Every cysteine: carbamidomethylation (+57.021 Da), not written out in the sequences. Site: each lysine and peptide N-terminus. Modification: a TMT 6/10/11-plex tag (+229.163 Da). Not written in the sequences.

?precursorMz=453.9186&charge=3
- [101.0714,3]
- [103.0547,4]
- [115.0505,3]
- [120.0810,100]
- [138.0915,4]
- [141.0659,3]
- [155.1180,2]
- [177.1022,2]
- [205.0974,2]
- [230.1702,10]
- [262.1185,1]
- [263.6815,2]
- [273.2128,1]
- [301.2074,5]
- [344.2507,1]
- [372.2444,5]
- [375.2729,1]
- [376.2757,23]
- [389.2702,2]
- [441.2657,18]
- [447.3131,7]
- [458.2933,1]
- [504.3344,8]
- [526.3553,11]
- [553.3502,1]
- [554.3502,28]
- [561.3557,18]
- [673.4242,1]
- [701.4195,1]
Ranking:
1) AAS[Phospho]IFGGAK (confidence 0.99)
Calculated monoisotopic mass: 1358.7365 Da; Precursor mass error: -1.9 ppm; From protein: Eukaryotic translation initiation factor 4B (EIF4B, P23588); Residues: 357-365; Taxon: Homo sapiens; Order not fixed by the main ion series: S3-F5
Peak identities: 376.2757 y1, 447.3131 y2, 504.3344 y3, 561.3557 y4, 301.2074 b1, 372.2444 b2, 441.2657 b3-H3PO4, 554.3502 b4-H3PO4, 701.4195 b5-H3PO4, 273.2128 a1, 344.2507 a2, 115.0505 internal-GG, 177.1022 internal-FG-CO, 205.0974 internal-FG, 262.1185 internal-FGG, 120.0810 imm F, 230.1702 tag ion

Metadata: Sample: Homo sapiens. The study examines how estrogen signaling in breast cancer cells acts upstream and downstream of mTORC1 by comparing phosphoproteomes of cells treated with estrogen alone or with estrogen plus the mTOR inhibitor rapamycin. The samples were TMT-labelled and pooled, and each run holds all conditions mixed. Recorded for this sample: strain: MCF-7; material: cells; mixed conditions: estrogen; estrogen plus rapamycin. Instrument = Q Exactive.